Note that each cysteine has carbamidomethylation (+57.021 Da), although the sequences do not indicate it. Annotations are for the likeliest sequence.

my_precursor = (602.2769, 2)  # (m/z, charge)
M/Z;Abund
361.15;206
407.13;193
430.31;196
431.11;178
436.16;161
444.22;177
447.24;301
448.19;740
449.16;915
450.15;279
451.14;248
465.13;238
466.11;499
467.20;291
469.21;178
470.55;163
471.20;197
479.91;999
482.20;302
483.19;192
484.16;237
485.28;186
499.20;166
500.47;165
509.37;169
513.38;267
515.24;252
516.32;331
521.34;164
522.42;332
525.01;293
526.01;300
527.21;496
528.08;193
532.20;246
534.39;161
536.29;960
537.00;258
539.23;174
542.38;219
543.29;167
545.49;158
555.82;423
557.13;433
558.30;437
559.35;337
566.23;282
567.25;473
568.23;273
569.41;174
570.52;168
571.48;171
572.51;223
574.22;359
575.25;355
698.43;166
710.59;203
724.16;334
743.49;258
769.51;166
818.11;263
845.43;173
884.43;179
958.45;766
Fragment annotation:
466.11: y3
567.25: y4
698.43: y5
769.51: y6
884.43: y7
448.19: y3-H2O
407.13: a4
Call: YGVDAMTYQR
Posterior probability: 90%
Mods: none | Formula: C52H78N14O17S | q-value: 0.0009 | Measured neutral mass: 1202.539 Da

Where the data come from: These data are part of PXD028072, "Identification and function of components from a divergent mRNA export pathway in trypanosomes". Derived from Trypanosoma cruzi Dm28c. The study looks for protein interactors of the mRNA export factors TcSub2 and TceIF4AIII in Trypanosoma cruzi, to find new parts of the trypanosome mRNA maturation and export machinery. Each bait purification is paired with a wild-type control purification. Recorded for this sample: strain: Dm28c; genotype: wild type. Enzymatic digestion was performed using trypsin. Instrument: LTQ Orbitrap XL ETD. Fragment masses are of low resolution, good to about 0.5 m/z.